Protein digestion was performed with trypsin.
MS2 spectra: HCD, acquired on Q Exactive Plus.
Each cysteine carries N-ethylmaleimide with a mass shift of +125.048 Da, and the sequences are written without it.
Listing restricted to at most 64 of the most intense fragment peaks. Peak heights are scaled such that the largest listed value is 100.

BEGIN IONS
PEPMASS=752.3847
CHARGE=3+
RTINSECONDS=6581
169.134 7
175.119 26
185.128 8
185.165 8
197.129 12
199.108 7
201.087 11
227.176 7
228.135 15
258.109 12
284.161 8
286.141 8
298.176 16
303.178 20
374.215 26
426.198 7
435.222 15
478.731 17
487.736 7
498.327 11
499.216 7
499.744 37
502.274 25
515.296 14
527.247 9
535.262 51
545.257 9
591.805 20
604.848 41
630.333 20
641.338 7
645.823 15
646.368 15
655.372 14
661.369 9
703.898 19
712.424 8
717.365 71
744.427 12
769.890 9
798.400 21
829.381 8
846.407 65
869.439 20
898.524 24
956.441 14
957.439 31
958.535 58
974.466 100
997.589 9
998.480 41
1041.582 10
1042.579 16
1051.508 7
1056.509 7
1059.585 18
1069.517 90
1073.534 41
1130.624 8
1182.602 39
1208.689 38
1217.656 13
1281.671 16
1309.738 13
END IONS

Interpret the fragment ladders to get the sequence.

With a charge of 3+, the precursor at m/z 752.3847 amounts to 2254.132 Da as a neutral molecule.

y ions read from the C-terminal end; the starting point is water plus a proton (19.018):
y1 175.119: +156.101 = R
y2 303.178: +128.059 = Q
y3 374.215: +71.037 = A
y4 502.274: +128.059 = Q
y5 630.333: +128.059 = Q
y6 717.365: +87.032 = S
y7 846.407: +129.042 = E
y8 974.466: +128.059 = Q
y9 1073.534: +99.068 = V
Delta (MH+ - last y): 1181.61 = an unassigned stretch

The b series goes from the N-terminus, and its starting value is a proton (1.007):
b? 798.400: +797.393 = an unassigned stretch
b? 869.439: +71.039 = A
b? 998.480: +129.041 = E
b? 1069.517: +71.037 = A
b? 1182.602: +113.085 = L/I
b? 1281.671: +99.069 = V

Combined: [797.393]AEALVQESQQAQR. These steps give only the mass of each gap. Mass does not tell L from I, so L stands for either.

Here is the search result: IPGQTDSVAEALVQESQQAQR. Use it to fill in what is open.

797.393 = IPGQTDSV (calculated 797.392)
The peptide's calculated mass is 2254.119 Da.

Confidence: 0.98
Peaks accounted for: y8 (974.466), b11 (1069.517), y6 (717.365), y7 (846.407), b10 (998.480), y9 (1073.534), b12 (1182.602), y8-NH3 (957.439), y1 (175.119), y3 (374.215), y4 (502.274), b8 (798.400), y2 (303.178), y5 (630.333), b9 (869.439), y8-H2O²⁺ (478.731), b13 (1281.671), internal-VQ (228.135), internal-QE (258.109), internal-AE (201.087), internal-AL (185.128), y7-NH3 (829.381), b11-H2O (1051.508), y8²⁺ (487.736), internal-PGQTD (499.216), y9-NH3 (1056.509)